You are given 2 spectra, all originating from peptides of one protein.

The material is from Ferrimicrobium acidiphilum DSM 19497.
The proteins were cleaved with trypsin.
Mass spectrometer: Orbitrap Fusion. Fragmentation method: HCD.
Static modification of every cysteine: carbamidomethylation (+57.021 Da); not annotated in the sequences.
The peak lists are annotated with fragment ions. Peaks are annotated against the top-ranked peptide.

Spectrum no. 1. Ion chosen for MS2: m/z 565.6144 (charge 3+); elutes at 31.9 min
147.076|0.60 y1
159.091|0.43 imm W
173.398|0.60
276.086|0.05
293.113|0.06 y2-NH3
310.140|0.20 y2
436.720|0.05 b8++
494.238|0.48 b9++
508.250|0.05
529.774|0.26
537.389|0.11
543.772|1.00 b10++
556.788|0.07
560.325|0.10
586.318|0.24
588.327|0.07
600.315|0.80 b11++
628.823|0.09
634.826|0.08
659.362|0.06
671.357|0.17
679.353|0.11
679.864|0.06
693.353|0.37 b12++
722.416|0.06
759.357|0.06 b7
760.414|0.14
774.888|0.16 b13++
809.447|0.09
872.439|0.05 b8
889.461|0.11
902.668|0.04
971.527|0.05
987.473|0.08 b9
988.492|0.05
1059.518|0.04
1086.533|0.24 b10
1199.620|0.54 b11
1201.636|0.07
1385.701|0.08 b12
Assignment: AAEVNHHLDVLWYQ, probability 99%

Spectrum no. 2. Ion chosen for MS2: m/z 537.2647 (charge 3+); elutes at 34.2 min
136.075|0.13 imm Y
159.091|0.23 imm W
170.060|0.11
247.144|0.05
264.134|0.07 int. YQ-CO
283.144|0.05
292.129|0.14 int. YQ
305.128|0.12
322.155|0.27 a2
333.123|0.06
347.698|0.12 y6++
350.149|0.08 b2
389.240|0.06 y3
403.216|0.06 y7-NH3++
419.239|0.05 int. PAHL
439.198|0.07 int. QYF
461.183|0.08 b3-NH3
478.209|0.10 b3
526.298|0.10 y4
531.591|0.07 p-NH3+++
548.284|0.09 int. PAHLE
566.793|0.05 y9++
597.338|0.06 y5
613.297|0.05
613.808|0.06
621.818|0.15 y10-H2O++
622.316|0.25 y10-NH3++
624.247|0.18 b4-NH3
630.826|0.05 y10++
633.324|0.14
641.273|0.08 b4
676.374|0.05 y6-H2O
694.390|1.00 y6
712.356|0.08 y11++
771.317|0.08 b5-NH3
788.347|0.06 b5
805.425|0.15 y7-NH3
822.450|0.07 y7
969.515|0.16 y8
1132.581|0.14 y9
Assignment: WYQYFQPAHLEK, probability 99%

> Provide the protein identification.
Superoxide dismutase [Ni] (sodN, A0A0D8FWJ3).

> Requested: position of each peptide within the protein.
AAEVNHHLDVLWYQ (135-148), WYQYFQPAHLEK (146-157).

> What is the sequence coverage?
Covered residues: 23/203 (11%).